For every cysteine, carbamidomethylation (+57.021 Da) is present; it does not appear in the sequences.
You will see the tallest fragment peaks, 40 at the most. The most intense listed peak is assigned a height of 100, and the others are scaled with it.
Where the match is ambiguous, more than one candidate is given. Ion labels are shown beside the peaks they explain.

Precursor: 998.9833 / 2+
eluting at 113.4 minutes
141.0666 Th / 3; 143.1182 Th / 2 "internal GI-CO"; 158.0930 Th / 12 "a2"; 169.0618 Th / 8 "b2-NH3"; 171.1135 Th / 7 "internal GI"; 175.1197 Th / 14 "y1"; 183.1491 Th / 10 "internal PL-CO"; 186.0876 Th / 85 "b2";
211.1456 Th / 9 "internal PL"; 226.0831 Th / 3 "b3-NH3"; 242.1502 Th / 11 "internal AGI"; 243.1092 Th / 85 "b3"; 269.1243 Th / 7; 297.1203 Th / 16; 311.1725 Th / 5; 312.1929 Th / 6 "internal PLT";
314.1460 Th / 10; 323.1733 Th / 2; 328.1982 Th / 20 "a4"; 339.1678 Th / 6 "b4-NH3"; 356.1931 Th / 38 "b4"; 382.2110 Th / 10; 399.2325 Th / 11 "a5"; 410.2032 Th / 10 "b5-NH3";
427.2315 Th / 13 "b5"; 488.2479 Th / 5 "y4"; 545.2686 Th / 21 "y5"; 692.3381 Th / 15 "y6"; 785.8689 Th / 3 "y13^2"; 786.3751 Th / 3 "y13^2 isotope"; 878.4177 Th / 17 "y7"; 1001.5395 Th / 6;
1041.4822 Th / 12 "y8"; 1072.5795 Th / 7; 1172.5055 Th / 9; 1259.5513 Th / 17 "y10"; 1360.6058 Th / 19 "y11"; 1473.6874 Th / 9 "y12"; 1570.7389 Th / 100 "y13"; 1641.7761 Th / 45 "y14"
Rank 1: NAGIAPLTSMYWFGPTDR
Conf.: 0.99
Other possibilities: nothing close
Elemental formula: C91H133N23O26S
Precursor mass error: +0.4 ppm
Cleavages seen: 13 of 17
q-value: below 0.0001
Source protein: Glucans biosynthesis protein G (Pden_1314, A1B1M5)
Position in protein: 282-299
Organism: Paracoccus denitrificans
Neutral mass: 1995.952 Da
Order taken from the database: N1-A2, S9-M10, P15-D17

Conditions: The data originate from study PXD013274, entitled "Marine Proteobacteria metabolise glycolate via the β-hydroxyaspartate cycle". Sample origin: Paracoccus denitrificans PD1222. Mid-exponential cells in minimal medium with succinate or glycolate; SDS lysis with heat and sonication, TCEP reduction, iodoacetamide alkylation, SP3 cleanup, trypsin digestion, C18 desalting; LC-MS/MS on Q Exactive. The sample: strain: PD1222; material: cells; time: mid-exponential phase; extract: SDS lysate, tryptic peptides (SP3). The proteins underwent trypsin digestion. The instrument in this experiment was Q Exactive.